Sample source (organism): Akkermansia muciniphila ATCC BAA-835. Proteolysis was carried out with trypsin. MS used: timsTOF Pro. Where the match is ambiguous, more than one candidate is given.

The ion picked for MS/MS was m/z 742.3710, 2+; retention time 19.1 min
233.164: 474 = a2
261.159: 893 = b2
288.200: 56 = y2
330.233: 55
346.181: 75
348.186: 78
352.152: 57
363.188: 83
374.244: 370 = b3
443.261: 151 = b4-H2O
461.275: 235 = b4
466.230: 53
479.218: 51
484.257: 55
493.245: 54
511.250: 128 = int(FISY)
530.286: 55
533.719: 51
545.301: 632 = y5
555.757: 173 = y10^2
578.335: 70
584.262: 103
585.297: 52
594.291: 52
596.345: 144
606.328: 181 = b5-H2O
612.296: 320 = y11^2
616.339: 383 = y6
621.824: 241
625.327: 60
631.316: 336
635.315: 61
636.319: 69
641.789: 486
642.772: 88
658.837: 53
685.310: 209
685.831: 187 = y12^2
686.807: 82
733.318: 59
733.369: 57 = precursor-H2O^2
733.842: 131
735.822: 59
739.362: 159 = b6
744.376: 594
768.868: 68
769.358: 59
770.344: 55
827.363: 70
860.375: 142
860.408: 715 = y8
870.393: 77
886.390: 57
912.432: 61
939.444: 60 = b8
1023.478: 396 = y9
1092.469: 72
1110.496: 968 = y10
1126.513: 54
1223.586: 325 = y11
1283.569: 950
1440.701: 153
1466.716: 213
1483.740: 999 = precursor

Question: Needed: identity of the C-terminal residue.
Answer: R = arginine.

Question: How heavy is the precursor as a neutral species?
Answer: 1482.727 Da, which is the difference m/z − 1.00728 multiplied by 2.

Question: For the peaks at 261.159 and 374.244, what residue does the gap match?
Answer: For a gap of 113.085, the match is leucine or isoleucine (L/I), with residue mass 113.084.

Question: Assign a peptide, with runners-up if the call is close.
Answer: LFISYDEAGAELR
How sure: 99%
Competing matches: none close

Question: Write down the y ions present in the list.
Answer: y2, y5, y6, y8, y9, y10, y11 and y12.

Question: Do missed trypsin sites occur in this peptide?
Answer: None were missed.

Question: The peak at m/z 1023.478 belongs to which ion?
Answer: The peak at m/z 1023.478 is y9: the last 9 residues (YDEAGAELR), charge 1+.